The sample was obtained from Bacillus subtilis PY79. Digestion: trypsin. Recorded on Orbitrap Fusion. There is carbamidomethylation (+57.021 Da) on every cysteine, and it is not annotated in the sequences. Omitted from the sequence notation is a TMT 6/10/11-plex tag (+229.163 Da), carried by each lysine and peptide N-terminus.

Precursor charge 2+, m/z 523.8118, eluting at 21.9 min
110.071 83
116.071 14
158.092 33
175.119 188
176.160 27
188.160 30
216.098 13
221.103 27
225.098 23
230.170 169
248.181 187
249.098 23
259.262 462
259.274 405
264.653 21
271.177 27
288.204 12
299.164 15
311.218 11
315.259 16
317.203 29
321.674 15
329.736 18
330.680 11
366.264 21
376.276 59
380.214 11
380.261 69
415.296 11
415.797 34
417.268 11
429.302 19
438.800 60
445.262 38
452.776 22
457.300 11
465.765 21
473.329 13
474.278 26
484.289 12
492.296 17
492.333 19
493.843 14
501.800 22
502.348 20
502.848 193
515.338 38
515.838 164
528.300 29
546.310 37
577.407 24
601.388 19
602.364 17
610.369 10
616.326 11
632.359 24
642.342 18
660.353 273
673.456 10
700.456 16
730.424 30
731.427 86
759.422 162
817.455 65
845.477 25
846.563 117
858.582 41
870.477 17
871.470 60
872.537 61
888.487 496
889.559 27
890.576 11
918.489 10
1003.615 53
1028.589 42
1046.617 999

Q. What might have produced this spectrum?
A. {"SQTNVLR": 0.99}

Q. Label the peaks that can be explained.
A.
ion	m/z
p	1046.62
b4	660.35
y1	175.12
tag ion	230.17
b5	759.42
a5	731.43
b2	445.26
b3	546.31
y1-NH3	158.09
y6	730.42
b1	317.20
b3-H2O	528.30
y2-NH3	271.18
a4	632.36
b4-H2O	642.34
y5	602.36
y4-NH3	484.29
y2	288.20
a2	417.27

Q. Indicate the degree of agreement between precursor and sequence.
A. By calculation the m/z is 523.8114, which means an error of +0.7 ppm.

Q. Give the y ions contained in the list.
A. y1, y2, y5 and y6.

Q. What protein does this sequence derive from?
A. Adenylosuccinate synthetase (purA, P29726), residues 418 to 424.

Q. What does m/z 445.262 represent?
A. Ion: b2. m/z: 445.262. Corresponds to the first 2 residues (SQ), charge 1+.